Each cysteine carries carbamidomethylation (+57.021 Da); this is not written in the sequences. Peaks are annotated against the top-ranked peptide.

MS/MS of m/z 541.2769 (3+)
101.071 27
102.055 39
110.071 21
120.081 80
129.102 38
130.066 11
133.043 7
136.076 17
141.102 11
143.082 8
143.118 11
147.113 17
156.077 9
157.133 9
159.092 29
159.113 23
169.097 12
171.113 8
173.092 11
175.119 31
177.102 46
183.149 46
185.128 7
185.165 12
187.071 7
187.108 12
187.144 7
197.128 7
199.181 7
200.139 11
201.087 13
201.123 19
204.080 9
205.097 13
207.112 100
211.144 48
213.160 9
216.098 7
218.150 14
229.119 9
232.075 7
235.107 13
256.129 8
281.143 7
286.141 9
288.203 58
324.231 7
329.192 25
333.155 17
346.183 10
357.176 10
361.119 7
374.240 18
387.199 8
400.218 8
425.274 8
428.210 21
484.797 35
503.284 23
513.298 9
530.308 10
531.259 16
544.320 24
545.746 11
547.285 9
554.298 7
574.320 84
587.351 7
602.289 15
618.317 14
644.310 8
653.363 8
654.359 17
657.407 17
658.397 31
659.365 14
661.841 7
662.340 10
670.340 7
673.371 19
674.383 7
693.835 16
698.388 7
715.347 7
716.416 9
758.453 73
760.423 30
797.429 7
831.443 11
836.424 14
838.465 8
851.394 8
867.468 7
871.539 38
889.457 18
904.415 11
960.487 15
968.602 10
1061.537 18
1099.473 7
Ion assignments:
- 101.071: immonium Q
- 102.055: immonium E
- 120.081: immonium F
- 129.102: y1-H2O
- 147.113: y1
- 159.113: y3 2+
- 177.102: a2
- 200.139: y2-H2O
- 201.123: y2-NH3
- 205.097: b2
- 218.150: y2
- 286.141: EGV internal
- 333.155: b3
- 357.176: QVE internal
- 374.240: y4
- 503.284: y5
- 574.320: y6
- 644.310: b6-H2O
- 715.347: b7-H2O
- 760.423: y8
- 889.457: y9
- 1061.537: y11
Plausible peptides: {"GFQVETAESVAEGVAK": 0.99}
Theoretical neutral mass: 1620.7995 Da
Matched intensity: 32%
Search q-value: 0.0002
Residues the ladder does not order: G1-F2, V4-E5, T6-A7, S9-V10
Probable co-eluting peptide: LPITILQQR/2 at m/z 541.34, with y1 175.119, b2 211.144, b3 324.231, b4 425.274, y4 544.320, y5 657.407, y6 758.453, y7 871.539

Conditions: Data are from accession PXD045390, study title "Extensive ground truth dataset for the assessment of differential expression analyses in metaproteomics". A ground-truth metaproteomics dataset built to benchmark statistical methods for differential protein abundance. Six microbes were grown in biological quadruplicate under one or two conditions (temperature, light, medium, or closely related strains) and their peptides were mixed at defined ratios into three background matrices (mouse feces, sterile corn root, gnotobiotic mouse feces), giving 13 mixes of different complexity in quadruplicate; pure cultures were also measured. Proteolysis was carried out with trypsin. The measurements used Orbitrap Exploris 480 as the mass spectrometer and HCD for fragmentation.